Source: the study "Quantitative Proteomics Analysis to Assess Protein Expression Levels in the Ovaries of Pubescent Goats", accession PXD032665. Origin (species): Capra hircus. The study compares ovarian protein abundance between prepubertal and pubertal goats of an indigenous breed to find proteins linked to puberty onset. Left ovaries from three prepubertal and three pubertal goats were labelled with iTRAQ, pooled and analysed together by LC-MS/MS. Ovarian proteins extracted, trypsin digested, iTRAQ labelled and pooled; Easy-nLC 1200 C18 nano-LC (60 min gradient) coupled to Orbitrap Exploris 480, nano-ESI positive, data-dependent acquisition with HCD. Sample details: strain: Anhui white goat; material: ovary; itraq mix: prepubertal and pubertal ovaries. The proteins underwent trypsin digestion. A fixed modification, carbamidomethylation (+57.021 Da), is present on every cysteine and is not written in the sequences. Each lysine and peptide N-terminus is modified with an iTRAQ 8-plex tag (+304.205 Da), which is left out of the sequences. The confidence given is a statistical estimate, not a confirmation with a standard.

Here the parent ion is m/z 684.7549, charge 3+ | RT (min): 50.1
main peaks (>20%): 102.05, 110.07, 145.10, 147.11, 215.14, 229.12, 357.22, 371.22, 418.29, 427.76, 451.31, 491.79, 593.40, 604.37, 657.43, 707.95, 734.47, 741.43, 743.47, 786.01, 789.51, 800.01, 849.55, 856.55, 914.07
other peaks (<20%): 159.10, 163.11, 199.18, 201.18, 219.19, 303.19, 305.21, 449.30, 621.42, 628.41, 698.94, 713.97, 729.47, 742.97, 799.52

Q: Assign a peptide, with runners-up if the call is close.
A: LWHLQAPLPAGIK
Match confidence: near certain
Close rivals: none

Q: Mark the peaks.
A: b3²⁺ = 371.22, immonium H = 110.07, b5²⁺ = 491.79, y1 = 451.31, b1 = 418.29, y5 = 789.51, b2 = 604.37, b3 = 741.43, b4²⁺ = 427.76, y3 = 621.42

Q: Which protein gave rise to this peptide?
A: Sulfite oxidase, mitochondrial (SUOX, A0A452DT93), residues 491 to 503 (not unique: other genes encoding it, 2).

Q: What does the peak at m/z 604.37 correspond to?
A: m/z 604.37, ion b2, the first 2 residues (LW), charge 1+.

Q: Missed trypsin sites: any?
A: Zero.